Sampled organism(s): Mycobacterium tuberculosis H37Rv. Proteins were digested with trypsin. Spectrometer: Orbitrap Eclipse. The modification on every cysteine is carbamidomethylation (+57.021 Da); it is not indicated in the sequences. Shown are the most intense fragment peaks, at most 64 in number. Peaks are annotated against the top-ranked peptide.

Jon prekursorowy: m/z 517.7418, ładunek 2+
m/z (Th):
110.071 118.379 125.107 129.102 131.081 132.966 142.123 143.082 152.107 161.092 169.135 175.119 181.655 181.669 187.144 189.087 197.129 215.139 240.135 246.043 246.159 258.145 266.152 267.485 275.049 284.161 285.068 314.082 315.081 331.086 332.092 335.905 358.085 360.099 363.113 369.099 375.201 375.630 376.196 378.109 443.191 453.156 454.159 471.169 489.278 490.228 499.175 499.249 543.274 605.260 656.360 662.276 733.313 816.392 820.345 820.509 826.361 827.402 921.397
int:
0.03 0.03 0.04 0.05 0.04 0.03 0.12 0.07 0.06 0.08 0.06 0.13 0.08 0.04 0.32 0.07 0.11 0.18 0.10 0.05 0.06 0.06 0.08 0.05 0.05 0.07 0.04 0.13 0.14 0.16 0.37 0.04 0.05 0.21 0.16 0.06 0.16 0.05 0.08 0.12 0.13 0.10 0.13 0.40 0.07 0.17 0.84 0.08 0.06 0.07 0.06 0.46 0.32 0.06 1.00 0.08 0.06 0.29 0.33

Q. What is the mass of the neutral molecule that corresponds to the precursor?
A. 1033.469 Da [(m/z − 1.00728) × 2].

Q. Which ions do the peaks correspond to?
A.
175.119 y1 +R
375.201 y3 +AE
490.228 y4 +D
605.260 y5 +D
662.276 y6 +G
733.313 y7 +A
820.345 y8 +S
921.397 y9 +T
215.139 b2 +LT
197.129 b2-H2O
284.161 b3-H2O
187.144 a2

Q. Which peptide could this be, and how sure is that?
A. LTSAGDDAER (prob. 0.99)

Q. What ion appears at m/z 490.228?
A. m/z 490.228 = y4; the last 4 residues (DAER), charge 1+.